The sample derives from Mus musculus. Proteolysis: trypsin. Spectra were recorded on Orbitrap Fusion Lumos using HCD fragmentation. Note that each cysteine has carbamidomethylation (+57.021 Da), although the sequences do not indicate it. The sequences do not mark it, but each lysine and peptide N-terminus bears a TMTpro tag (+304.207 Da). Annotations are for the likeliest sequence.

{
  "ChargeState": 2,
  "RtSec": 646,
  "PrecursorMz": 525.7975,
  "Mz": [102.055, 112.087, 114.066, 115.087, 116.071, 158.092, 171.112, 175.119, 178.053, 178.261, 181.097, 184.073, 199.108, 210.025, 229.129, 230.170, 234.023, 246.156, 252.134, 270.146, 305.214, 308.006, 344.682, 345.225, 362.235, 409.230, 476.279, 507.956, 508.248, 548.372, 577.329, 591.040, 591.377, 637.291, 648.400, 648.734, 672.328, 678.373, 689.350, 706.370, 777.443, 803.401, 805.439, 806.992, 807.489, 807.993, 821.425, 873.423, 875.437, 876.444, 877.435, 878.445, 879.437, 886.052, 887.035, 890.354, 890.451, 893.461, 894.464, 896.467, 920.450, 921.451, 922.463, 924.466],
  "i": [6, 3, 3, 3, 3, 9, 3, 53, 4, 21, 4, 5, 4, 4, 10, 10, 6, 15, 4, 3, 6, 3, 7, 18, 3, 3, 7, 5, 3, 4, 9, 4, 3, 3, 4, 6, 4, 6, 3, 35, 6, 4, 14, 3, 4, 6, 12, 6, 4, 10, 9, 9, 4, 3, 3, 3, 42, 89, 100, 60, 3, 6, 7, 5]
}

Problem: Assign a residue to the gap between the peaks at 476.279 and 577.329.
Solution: A residue mass of 101.048, that of threonine (T), matches the observed gap of 101.050.

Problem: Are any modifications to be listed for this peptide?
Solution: No, nothing to report.

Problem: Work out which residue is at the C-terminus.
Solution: Arginine (R)

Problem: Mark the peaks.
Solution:
y1+: 175.119
y2+: 246.156
y3+: 345.225
b1+: 362.235
b2+: 476.279
b3+: 577.329
b4+: 706.370
b5+: 805.439
y1-NH3+: 158.092
y2-NH3+: 229.129
y6-NH3+: 672.328
a4+: 678.373
a5+: 777.443
Imm-E: 102.055
Imm-R-NH3: 112.087
tag ion: 305.214

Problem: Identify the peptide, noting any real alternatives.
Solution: GNTEVAR (99%)

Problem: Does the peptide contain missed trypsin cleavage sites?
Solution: None present.

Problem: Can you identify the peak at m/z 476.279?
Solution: What appears at m/z 476.279 is b2+, namely the first 2 residues (GN), charge 1+.